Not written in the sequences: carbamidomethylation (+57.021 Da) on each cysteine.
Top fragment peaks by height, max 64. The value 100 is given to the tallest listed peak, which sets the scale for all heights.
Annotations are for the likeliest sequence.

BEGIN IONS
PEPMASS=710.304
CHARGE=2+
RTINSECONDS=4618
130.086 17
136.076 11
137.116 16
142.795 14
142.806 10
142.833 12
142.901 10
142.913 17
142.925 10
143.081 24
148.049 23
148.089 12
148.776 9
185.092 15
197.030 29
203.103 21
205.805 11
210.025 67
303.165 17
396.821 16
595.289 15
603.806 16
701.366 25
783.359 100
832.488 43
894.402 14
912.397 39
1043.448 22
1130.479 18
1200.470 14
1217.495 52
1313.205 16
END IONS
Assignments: {"y6": 783.359, "y7 +E": 912.397, "y8 +M": 1043.448, "y9 +S": 1130.479, "y10 +S": 1217.495, "b2 +TT": 203.103, "y7-H2O": 894.402, "y10-NH3": 1200.470, "b2-H2O": 185.092}
Sequence: TTSSMEPNEMMR(+6.02)
Estimated probability: 0.90
Could also be: n/a
Molecular formula: C48[13C]6H92N16O22S3
Calculated monoisotopic mass: 1418.5936 Da
Bonds covered: 5 of 11
Protein's organism: Homo sapiens
Residues the ladder does not order: P7-R12

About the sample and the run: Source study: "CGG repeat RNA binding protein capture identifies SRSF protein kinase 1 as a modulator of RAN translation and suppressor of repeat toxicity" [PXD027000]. Species of origin: Homo sapiens. Experimental condition: strain: HEK293T; material: cells; extract: FLAG pull-down of PP7-tagged RNA. The protease used was trypsin. The spectra come from Orbitrap Fusion, and fragmentation was by HCD.